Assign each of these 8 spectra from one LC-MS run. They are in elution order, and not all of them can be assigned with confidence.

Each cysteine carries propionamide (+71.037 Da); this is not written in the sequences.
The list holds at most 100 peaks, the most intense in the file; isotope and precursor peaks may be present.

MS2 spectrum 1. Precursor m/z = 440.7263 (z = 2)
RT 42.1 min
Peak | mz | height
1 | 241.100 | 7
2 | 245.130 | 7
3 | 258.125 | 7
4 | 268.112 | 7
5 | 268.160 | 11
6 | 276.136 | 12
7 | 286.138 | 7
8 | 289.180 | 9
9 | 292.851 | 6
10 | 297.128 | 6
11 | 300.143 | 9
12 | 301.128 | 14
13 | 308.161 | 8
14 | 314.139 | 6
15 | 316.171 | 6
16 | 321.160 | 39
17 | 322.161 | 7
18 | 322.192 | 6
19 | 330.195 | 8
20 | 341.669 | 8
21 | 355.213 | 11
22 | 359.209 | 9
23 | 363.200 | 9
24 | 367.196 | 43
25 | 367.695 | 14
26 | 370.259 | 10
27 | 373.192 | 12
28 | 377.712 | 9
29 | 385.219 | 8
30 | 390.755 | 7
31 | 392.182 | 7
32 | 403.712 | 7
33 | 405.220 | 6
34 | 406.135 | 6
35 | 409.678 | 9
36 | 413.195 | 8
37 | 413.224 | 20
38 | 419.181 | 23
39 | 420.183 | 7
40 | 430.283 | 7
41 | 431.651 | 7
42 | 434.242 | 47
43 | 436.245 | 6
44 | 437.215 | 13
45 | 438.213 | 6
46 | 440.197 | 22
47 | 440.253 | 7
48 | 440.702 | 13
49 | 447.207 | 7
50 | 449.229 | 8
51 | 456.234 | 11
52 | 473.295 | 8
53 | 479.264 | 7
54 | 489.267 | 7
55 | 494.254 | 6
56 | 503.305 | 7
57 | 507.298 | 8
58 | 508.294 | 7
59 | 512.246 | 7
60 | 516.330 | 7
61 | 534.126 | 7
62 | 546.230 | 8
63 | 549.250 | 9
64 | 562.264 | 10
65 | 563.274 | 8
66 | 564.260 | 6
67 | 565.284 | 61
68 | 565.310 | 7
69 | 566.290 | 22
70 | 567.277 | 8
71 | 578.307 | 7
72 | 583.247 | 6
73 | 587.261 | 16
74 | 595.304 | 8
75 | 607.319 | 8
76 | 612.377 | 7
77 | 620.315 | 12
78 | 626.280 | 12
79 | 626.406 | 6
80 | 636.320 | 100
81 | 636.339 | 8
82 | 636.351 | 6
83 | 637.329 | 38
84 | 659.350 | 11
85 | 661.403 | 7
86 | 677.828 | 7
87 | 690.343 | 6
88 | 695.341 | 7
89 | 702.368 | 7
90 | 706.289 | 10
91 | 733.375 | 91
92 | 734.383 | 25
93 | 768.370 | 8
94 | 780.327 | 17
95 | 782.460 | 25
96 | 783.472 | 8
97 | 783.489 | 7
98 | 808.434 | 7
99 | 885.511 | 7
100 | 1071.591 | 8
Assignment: FPAMLCK
ID confidence: probable
Calculated monoisotopic mass: 879.4347 Da
Backbone bonds with an ion: 5 of 6
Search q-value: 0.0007
Neutral mass: 879.438 Da
Termini: one end was not made by the enzyme
Explained peaks:
ion	m/z
y2 +CK	321.16
y3 +L	434.24
y4 +M	565.28
y5 +A	636.32
y6 +P	733.38
y6 2+	367.20
b2 +FP	245.13
b3 +A	316.17
b4 +M	447.21
internal PAML	413.22
internal MLC	419.18
y2 isotope	322.16
y6 2+ isotope	367.70
internal MLC isotope	420.18
y4 isotope	566.29
y5 isotope	637.33
y6 isotope	734.38

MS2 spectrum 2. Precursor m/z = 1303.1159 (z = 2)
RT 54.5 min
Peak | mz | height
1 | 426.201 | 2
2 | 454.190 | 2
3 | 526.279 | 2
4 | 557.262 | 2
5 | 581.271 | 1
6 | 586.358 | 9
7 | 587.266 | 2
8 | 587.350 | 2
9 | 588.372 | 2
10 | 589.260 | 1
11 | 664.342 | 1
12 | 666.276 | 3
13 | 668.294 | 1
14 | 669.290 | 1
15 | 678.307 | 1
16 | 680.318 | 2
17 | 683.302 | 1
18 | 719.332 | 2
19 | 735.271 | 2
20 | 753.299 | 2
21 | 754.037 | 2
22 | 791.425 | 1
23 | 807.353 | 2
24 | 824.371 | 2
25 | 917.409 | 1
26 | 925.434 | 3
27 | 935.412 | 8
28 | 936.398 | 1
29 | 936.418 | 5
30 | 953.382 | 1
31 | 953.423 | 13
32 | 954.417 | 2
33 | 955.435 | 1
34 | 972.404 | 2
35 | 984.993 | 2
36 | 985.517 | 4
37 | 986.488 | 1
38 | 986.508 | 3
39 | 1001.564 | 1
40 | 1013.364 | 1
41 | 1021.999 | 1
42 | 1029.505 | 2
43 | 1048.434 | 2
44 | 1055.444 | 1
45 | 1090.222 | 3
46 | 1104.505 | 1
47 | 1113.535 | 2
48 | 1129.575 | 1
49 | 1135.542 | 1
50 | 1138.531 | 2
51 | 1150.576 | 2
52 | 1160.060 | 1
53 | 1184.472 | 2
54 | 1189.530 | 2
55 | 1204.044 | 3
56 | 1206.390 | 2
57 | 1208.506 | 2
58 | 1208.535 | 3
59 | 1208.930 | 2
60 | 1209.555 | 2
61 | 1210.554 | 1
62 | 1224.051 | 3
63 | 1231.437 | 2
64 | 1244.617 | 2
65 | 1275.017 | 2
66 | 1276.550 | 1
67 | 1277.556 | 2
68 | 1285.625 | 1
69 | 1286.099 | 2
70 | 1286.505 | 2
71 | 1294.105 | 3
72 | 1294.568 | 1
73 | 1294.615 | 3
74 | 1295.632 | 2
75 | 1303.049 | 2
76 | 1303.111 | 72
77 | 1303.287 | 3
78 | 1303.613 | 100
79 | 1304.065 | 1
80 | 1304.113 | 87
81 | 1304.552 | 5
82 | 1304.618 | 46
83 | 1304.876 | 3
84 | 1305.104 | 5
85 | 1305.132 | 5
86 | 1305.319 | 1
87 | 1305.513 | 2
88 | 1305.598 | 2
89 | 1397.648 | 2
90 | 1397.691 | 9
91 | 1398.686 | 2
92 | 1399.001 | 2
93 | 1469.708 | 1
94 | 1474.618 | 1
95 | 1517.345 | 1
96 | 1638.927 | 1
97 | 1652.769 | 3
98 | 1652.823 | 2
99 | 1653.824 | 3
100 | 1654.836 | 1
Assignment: SISSSSFGAEPSAPGGGGSPGACPALGTK
ID confidence: probable
Calculated monoisotopic mass: 2604.2126 Da
Backbone bonds with an ion: 6 of 28
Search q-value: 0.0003
Neutral mass: 2604.217 Da
Termini: one end was not made by the enzyme
Explained peaks:
ion	m/z
y6	586.36
y10	985.52
y12 +GS	1129.58
y16	1397.69
y19 +PSA	1652.82
b9	824.37
b10 +E	953.42
b13 +PSA	1208.54
b7-H2O	678.31
b10-H2O	935.41
a10	925.43
precursor-H2O 2+	1294.11
precursor 2+	1303.11
b10-H2O isotope	936.42
precursor-H2O 2+ isotope	1294.62
precursor 2+ isotope	1303.61
precursor 2+ 2nd isotope	1304.11
precursor 2+ 3rd isotope	1304.62
y16 isotope	1398.69
y19 isotope	1653.82
y19 2nd isotope	1654.84

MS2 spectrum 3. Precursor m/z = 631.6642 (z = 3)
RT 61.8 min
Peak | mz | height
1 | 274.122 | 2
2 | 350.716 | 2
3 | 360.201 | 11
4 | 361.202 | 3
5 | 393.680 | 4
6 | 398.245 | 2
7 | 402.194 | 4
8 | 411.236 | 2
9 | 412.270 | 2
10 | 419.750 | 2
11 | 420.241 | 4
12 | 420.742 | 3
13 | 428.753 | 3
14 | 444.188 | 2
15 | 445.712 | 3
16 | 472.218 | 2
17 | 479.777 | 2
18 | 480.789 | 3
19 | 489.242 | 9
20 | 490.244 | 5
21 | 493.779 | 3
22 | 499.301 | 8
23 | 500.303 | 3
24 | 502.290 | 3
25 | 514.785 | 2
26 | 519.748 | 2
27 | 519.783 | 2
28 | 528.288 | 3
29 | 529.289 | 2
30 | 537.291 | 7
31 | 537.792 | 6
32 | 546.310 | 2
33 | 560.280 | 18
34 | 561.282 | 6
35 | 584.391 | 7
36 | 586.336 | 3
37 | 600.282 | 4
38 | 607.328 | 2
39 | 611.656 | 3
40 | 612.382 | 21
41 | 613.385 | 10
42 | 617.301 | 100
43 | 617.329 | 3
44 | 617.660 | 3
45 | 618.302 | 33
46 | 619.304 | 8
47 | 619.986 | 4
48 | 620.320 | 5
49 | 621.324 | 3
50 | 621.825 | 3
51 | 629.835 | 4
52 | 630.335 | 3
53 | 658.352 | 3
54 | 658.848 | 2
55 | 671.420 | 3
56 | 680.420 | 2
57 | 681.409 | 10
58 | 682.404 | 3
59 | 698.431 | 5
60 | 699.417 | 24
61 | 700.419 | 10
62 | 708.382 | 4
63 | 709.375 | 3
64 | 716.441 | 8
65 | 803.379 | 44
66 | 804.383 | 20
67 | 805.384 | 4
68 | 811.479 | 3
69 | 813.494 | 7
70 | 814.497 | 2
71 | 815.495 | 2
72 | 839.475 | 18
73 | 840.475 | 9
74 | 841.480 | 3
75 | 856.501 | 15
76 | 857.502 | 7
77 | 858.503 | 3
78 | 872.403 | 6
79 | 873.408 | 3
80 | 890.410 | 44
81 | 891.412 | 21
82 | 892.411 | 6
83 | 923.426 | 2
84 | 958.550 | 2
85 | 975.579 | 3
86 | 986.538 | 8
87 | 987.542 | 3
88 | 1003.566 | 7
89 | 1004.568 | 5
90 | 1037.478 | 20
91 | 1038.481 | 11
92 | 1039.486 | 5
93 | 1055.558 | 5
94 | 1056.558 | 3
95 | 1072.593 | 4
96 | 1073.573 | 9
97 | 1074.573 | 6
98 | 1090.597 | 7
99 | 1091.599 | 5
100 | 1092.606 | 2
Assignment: no reliable match
Neutral mass: 1891.971 Da

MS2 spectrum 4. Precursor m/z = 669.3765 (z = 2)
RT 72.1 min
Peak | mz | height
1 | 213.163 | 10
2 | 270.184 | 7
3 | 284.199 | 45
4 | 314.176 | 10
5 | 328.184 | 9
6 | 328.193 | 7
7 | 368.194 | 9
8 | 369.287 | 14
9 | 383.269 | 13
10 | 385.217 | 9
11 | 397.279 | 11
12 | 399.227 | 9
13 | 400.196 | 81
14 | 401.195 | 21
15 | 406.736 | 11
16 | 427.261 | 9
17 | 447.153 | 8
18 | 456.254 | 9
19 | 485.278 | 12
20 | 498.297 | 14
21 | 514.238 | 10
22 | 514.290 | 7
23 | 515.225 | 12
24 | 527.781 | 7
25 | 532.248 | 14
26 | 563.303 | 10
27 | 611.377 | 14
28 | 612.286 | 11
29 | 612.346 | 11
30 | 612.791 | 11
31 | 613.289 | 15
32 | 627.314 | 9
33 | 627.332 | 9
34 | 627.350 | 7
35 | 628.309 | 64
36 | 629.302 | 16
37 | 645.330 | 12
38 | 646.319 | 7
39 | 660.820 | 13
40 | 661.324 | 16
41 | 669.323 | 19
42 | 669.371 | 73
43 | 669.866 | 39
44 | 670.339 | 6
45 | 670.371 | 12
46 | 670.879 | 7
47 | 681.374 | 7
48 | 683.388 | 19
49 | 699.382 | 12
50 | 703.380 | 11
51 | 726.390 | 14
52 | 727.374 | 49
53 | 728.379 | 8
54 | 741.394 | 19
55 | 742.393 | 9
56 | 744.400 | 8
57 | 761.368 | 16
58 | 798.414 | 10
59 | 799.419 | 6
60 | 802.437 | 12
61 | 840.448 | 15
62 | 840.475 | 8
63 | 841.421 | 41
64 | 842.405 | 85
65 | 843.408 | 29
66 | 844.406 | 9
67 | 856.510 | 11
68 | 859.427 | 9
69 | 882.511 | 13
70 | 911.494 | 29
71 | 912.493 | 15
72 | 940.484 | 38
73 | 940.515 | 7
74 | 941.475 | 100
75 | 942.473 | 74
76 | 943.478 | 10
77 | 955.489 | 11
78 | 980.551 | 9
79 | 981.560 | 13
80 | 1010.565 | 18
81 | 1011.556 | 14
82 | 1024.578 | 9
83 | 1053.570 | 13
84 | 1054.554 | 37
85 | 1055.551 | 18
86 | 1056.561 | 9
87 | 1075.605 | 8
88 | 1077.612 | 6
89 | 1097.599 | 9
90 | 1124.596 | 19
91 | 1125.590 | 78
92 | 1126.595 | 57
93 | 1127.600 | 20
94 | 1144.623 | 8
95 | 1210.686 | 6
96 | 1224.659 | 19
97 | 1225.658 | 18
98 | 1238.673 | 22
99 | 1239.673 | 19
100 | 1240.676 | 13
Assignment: none found
Neutral mass: 1336.738 Da

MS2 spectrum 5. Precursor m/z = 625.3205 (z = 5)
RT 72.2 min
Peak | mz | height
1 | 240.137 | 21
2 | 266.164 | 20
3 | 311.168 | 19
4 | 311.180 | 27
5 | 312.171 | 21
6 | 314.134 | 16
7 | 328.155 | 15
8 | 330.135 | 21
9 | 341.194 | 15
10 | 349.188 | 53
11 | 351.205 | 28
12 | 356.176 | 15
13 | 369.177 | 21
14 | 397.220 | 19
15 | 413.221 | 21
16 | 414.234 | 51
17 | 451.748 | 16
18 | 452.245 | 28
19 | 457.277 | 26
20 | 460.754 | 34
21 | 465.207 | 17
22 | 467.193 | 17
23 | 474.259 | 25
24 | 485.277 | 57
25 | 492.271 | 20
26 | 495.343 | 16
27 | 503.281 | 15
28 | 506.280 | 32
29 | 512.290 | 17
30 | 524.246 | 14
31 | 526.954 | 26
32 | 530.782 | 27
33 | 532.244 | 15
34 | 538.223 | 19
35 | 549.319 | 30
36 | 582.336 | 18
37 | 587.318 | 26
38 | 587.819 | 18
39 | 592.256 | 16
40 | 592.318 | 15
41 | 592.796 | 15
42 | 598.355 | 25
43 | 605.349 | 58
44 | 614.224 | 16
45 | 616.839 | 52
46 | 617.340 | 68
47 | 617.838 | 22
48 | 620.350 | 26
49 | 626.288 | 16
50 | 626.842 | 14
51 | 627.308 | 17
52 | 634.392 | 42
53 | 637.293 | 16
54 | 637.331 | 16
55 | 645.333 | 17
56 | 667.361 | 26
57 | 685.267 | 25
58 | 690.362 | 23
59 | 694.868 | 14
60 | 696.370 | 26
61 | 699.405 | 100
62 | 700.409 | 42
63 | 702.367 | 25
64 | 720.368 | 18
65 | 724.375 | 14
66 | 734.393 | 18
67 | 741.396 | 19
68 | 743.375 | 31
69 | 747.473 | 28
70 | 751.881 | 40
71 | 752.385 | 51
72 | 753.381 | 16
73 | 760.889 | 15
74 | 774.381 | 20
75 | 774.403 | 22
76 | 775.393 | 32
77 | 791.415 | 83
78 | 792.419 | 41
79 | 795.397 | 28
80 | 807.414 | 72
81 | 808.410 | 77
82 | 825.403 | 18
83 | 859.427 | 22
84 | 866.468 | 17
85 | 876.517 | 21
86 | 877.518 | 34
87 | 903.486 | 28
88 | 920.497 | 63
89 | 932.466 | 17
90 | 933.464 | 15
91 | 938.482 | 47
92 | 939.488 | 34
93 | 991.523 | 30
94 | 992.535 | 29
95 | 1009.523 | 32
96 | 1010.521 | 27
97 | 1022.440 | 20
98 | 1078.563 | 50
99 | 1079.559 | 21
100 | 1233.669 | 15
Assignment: KVADALTNAVAHVDD(-h2o)M(ox)PNALSALSDLHAHK
ID confidence: outside chance
Not ruled out: KVADALT(-h2o)NAVAHVDDM(ox)PNALSALSDLHAHK [outside chance]
Neutral mass: 3121.566 Da
Explained peaks (first sequence):
ion	m/z
y4	492.27
y5 +L	605.35
y6 +D	720.37
y7 +S	807.41
y8 +L	920.50
y8 2+	460.75
y9 +A	991.52
y10 +S	1078.56
y16 2+	859.43
b4	414.23
b5 +A	485.28
b6 +L	598.36
b7 +T	699.41
b15 2+	751.88
b16 2+ +M(ox)	825.40
y4-H2O	474.26
y6-H2O	702.37
y8-NH3	903.49
y8-H2O 2+	451.75
y8-NH3 2+	452.25
y10-H2O 2+	530.78
b7-H2O 2+	341.19
b9-H2O	866.47
b12-H2O 2+	587.32
b14-NH3 2+	694.87
b15-NH3 2+	743.38
a5	457.28
b12-H2O 2+ isotope	587.82
b7 isotope	700.41
b15 2+ isotope	752.39
y9 isotope	992.54
y10 isotope	1079.56

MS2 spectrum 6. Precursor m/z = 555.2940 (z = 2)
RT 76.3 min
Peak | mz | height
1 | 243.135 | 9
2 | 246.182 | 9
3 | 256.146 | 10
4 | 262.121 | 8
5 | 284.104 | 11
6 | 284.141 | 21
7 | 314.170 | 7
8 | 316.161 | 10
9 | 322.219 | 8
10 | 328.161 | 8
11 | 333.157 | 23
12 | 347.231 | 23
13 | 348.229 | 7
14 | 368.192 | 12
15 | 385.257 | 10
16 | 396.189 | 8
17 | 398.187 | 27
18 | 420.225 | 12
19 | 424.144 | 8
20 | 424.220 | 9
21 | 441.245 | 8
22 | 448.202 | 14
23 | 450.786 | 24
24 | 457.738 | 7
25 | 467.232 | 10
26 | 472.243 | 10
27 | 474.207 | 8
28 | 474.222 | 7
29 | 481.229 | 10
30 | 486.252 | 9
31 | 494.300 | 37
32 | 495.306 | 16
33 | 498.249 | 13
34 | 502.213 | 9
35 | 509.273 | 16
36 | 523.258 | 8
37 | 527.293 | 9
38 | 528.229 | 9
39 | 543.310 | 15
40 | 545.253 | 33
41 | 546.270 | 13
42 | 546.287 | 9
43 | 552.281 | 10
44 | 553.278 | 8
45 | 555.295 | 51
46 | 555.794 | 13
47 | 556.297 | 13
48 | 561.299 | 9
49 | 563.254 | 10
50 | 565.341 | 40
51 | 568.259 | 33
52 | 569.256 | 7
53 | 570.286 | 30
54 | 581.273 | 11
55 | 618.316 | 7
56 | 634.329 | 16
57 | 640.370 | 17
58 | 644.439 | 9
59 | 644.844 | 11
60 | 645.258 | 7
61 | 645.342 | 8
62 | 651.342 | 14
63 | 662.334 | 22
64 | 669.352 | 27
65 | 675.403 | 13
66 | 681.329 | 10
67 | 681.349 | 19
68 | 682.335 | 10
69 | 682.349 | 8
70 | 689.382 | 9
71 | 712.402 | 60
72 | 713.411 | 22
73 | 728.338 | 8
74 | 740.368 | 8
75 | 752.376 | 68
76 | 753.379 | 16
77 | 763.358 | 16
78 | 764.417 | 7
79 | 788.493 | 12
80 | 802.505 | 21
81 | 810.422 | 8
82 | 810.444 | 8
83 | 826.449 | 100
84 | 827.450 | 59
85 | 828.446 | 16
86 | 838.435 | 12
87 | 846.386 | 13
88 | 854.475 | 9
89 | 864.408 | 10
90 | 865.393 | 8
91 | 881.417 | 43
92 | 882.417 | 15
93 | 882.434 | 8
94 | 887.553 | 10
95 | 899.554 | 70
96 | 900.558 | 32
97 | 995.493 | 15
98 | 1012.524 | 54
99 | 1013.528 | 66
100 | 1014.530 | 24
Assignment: PWNFAFTVK
ID confidence: secure
Calculated monoisotopic mass: 1108.5706 Da
Backbone bonds with an ion: 7 of 8
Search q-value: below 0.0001
Neutral mass: 1108.573 Da
Termini: one end was not made by the enzyme
Explained peaks:
ion	m/z
y2 +VK	246.18
y3 +T	347.23
y4 +F	494.30
y5 +A	565.34
y6 +F	712.40
y7 +N	826.45
y8 +W	1012.52
b2 +PW	284.14
b3 +N	398.19
b4 +F	545.25
b6 +AF	763.36
b7 +T	864.41
y8-NH3	995.49
y8-NH3 2+	498.25
b4-NH3	528.23
a2	256.15
precursor-H2O 2+	546.29
precursor 2+	555.30
internal NFA	333.16
internal WNF	448.20
internal FAFT	467.23
y4 isotope	495.31
precursor 2+ isotope	555.79
precursor 2+ 2nd isotope	556.30
y6 isotope	713.41
y7 isotope	827.45
y7 2nd isotope	828.45
y8 isotope	1013.53
y8 2nd isotope	1014.53

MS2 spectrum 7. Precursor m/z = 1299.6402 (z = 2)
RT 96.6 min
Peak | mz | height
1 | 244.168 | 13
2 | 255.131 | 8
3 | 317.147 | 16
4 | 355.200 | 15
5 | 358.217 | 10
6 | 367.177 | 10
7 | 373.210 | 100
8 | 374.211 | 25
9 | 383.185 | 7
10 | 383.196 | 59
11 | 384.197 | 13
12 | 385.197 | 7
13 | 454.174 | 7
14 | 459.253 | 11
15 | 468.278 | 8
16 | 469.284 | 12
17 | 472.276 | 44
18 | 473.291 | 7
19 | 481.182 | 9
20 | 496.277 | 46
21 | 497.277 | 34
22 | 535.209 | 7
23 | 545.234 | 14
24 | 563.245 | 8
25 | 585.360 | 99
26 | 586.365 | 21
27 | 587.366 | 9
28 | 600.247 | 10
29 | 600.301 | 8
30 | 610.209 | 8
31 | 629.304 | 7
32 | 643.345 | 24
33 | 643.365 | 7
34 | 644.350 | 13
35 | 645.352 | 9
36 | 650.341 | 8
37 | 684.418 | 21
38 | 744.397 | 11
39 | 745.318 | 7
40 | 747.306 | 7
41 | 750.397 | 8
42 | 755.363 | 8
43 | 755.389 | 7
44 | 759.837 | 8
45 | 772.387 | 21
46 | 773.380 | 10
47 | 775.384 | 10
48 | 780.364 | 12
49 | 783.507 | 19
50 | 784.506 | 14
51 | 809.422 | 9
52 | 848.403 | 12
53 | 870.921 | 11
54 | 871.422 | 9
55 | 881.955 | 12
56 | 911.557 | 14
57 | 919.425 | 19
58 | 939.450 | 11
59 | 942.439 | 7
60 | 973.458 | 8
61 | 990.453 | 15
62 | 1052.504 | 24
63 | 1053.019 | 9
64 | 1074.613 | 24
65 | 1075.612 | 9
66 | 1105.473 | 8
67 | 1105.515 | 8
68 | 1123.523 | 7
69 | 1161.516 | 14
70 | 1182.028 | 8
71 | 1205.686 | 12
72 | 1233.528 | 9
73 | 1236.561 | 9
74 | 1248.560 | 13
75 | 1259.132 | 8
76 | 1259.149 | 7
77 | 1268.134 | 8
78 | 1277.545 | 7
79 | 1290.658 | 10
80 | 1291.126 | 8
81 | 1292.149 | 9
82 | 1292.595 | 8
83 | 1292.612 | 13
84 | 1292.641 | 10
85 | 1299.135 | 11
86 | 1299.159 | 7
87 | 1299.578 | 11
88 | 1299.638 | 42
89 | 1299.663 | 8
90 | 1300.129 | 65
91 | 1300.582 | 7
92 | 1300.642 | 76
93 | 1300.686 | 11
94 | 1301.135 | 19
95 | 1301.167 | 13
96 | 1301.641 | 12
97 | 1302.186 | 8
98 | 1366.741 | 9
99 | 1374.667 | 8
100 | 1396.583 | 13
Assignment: (fo)-LEQLFEMADQYQYQVVLVEPK
ID confidence: favoured
Neutral mass: 2597.266 Da
Explained peaks:
ion	m/z
y2 +PK	244.17
y3 +E	373.21
y4 +V	472.28
y5 +L	585.36
y6 +V	684.42
y7 +V	783.51
y8 +Q	911.56
y9 +Y	1074.61
b7	919.43
b8 +A	990.45
b9 +D	1105.47
b10 +Q	1233.53
b11 +Y	1396.58
y3-H2O	355.20
precursor-H2O 2+	1290.66
precursor-NH3 2+	1291.13
precursor 2+	1299.64
y3 isotope	374.21
y5 isotope	586.37
y5 2nd isotope	587.37
y7 isotope	784.51
y9 isotope	1075.61
precursor 2+ isotope	1300.13

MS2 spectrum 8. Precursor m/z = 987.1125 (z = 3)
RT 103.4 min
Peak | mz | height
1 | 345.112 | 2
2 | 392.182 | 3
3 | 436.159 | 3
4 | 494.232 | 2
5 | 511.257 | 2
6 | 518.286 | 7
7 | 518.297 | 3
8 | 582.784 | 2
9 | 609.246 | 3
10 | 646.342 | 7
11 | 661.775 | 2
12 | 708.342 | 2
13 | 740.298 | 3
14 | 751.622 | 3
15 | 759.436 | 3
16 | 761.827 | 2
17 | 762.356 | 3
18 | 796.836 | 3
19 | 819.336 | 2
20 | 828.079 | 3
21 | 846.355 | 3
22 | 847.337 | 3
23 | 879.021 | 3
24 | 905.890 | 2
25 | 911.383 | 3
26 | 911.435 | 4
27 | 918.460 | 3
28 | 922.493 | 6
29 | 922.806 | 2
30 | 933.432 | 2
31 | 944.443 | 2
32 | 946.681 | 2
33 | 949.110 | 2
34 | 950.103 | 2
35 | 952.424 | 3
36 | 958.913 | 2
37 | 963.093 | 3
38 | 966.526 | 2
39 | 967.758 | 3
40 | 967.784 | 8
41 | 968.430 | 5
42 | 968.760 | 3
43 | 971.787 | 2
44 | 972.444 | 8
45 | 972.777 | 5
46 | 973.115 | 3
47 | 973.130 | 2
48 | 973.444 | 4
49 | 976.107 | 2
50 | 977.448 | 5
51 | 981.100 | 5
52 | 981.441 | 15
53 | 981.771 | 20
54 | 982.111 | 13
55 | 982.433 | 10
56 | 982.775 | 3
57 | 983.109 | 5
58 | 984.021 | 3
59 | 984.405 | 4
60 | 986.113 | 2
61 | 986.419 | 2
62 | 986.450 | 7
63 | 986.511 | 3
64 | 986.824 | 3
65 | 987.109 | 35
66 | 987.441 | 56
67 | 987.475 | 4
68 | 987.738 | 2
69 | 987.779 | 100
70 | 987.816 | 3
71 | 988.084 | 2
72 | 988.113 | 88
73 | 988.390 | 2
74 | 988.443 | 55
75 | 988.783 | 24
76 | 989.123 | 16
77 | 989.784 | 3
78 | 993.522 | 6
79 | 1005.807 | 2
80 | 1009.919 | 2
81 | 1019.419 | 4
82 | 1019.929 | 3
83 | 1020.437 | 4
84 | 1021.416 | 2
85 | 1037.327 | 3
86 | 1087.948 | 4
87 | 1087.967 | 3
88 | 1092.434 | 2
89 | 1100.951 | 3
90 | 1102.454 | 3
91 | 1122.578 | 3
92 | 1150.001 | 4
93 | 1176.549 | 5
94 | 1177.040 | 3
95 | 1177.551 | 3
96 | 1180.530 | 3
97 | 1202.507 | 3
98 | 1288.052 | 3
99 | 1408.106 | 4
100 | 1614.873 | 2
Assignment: DDSYKPIVEYIDAQFEAYLQEELK + an iron(III) ion in place of three protons (+52.911 Da) (site open)
ID confidence: uncertain
Neutral mass: 2958.316 Da
Explained peaks:
ion	m/z
y4	518.29
y5 +Q	646.34
y6 +L	759.44
y7 +Y	922.49
y8 +A	993.52
y9 +E	1122.58
y16 2+	1021.42
b5	609.25
b8 +PIV	918.46
b17 2+	1019.42
b18 2+ +Y	1100.95
b18-NH3 2+	1092.43
precursor-H2O 3+	981.10
precursor-NH3 3+	981.44
precursor 3+	987.11
internal VEY	392.18
precursor-NH3 3+ isotope	981.77
precursor-NH3 3+ 2nd isotope	982.11
precursor 3+ isotope	987.44
precursor 3+ 2nd isotope	987.78
precursor 3+ 3rd isotope	988.11
b17 2+ isotope	1019.93
b17 2+ 2nd isotope	1020.44

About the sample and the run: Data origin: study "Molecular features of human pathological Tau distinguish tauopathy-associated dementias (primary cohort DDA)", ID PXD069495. The origin of the sample is Homo sapiens. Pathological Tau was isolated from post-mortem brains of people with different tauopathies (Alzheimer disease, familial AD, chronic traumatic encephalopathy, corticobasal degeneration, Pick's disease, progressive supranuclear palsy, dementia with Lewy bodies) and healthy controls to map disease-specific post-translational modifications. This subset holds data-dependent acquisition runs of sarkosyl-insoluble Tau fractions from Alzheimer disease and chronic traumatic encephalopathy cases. Sample conditions: material: cerebral cortex; clinical group: chronic traumatic encephalopathy; extract: sarkosyl-insoluble fraction. Peptides were generated by digestion with trypsin. These spectra were measured on timsTOF Pro.